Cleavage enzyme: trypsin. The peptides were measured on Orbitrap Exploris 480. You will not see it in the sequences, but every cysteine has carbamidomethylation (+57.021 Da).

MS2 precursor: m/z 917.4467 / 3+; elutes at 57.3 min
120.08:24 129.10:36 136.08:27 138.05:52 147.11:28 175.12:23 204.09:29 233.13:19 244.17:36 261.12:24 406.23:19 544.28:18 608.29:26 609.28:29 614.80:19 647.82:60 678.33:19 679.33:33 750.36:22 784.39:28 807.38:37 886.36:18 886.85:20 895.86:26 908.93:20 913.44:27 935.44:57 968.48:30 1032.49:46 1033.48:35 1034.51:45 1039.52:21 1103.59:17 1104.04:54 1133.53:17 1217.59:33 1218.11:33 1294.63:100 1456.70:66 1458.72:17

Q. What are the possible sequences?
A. TSQNLEAAREQVEPYVQQASDSATK - almost certain, 99%

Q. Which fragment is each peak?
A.
ion	m/z
y1-H2O	129.10
Imm-Y	136.08
y1	147.11
internal-PY-CO	233.13
internal-PY	261.12
y4	406.23
b5	544.28
y6	608.29
b11²⁺	614.80
y12²⁺	647.82
y7	679.33
y8	807.38
y9	935.44
y17²⁺	968.48
y10	1034.51
y19²⁺	1039.52
y20²⁺	1104.04
y22²⁺	1217.59
y12	1294.63
b13	1456.70